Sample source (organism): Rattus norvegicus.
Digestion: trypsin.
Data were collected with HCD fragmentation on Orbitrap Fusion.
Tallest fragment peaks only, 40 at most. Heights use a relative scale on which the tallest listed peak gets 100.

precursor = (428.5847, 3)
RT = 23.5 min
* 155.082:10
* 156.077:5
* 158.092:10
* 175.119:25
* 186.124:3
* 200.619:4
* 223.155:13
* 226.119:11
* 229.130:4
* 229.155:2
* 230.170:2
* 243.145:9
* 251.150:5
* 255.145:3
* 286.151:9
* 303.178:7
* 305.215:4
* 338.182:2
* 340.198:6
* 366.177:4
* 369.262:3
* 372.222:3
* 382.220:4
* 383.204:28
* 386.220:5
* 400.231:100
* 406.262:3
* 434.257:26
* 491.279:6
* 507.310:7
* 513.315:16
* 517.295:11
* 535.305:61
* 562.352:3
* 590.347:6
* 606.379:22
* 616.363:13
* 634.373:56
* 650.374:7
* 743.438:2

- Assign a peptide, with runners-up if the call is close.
  [+304.2071]-ETVHIPGAR
Estimated probability: 0.99

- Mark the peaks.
  400.23 y4
535.31 b2
634.37 b3
383.20 y4-NH3
434.26 b1
175.12 y1
606.38 a3
513.32 y5
223.16 int HI-CO
616.36 b3-H2O
226.12 int PGA
517.30 b2-H2O
155.08 int PG
158.09 y1-NH3
286.15 y3-NH3
650.37 y6
507.31 a2
303.18 y3
251.15 int HI
386.22 b4(2+)
305.22 intact tag
229.13 y2-NH3
200.62 y4(2+)
382.22 y4-H2O
406.26 a1
338.18 int TVH

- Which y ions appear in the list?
  y1, y3, y4, y5 and y6.